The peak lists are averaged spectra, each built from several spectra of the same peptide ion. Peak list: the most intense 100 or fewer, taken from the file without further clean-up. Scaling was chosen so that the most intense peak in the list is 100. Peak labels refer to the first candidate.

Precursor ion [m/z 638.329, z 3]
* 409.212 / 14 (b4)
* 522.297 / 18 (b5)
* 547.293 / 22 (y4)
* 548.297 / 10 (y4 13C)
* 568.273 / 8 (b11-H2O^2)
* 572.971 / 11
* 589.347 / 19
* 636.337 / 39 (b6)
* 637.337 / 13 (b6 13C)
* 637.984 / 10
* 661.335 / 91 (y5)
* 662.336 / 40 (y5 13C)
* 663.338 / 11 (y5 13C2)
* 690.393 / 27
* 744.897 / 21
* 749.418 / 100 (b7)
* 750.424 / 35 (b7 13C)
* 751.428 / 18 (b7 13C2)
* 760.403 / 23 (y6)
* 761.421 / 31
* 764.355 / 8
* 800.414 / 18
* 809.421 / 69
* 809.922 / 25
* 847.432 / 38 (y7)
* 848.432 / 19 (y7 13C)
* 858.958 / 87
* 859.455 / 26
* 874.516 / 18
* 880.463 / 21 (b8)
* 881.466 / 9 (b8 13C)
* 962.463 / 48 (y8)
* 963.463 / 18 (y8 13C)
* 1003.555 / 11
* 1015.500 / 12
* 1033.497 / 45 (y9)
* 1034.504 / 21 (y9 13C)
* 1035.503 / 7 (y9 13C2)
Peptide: SIHALNLMADSVNC[Carbamidomethyl]LVR 99%
Formula: C80H137N25O25S2
Intensity explained: 63%
Bond coverage: 10 of 16

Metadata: Material from Zea mays was analysed. The technique used to fragment the peptides was CID.